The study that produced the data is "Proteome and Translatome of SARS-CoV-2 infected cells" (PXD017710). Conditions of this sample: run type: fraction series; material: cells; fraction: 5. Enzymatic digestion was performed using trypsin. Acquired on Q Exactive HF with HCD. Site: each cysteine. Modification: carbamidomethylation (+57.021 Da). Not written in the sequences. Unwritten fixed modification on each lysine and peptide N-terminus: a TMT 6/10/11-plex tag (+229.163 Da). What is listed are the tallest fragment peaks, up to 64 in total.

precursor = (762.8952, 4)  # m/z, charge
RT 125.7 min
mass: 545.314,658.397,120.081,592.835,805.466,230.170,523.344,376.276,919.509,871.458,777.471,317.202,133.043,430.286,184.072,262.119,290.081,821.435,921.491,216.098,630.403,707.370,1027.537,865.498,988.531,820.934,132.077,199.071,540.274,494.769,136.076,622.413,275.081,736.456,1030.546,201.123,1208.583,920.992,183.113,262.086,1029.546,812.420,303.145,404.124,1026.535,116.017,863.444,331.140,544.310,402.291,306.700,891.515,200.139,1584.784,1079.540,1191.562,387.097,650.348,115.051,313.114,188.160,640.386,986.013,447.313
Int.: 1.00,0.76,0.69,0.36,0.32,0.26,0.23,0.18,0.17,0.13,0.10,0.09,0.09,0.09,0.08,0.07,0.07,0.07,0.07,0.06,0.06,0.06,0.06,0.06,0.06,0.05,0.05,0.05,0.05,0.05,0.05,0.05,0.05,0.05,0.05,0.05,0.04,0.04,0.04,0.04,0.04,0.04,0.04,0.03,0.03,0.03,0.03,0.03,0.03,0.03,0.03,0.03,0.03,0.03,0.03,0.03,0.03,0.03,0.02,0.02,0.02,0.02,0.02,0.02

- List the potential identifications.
  SLDLFNCEVTNLNDYRENVFK
Probability: 99%
Other contenders: none found

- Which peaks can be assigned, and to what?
  120.081	imm. F
133.043	imm. C(cam)
136.076	imm. Y
183.113	internal VT-H2O
201.123	internal VT
216.098	internal TN
230.170	cleaved tag
262.086	internal CE-CO
262.119	internal FN
275.081	internal NC
290.081	internal CE
317.202	b1
376.276	y1
402.291	a2
404.124	internal NCE
430.286	b2
523.344	y2
545.314	b3
592.835	y7++
622.413	y3
630.403	a4
640.386	b4-H2O
650.348	y8++
658.397	b4
707.370	y9++
736.456	y4
777.471	a5
805.466	b5
812.420	y11-NH3++
820.934	y11++
821.435	y11++ 13C
865.498	y5
871.458	y12++
891.515	a6
919.509	b6
920.992	y13++
921.491	y13++ 13C
1079.540	b7
1191.562	b8-NH3
1208.583	b8

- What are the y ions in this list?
  y1, y2, y3, y4, y5, y7, y8, y9, y11, y12 and y13.

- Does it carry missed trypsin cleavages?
  Missed cleavage count: 1; located after R16.

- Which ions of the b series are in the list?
  b1, b2, b3, b4, b5, b6, b7 and b8.